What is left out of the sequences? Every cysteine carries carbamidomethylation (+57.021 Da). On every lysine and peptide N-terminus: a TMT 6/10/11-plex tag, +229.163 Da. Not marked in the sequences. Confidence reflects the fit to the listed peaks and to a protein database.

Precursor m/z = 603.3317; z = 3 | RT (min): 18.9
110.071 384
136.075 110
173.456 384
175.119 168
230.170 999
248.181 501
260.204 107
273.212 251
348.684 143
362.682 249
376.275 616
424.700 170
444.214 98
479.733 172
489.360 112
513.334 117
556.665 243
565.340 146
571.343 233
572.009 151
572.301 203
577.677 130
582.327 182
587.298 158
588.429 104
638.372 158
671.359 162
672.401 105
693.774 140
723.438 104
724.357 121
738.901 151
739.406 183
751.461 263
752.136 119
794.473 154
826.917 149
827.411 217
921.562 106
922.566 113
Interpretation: NQDHYAVLGLGHVR
Confidence: 99%
Other possibilities: nothing close
Modified residues: only the fixed ones | Molecular formula: C77[13C]4H127N24[15N]O22 | Calculated mass: 1806.9692 Da | Explained intensity: 37% | Protein: DnaJ homolog subfamily C member 2 (DNAJC2, Q99543) | Species: Homo sapiens
Fragment annotation: 110.071 -> immonium H, 136.075 -> immonium Y, 175.119 -> y1, 230.170 -> intact tag, 362.682 -> b4++, 444.214 -> b5++, 479.733 -> b6++, 587.298 -> b3, 638.372 -> y6, 724.357 -> b4, 751.461 -> y7, 921.562 -> y9, 922.566 -> y9 isotope

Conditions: Biological source: Homo sapiens. Enzymatic digestion was performed using trypsin. Precursors were fragmented using HCD; instrument: Orbitrap Fusion.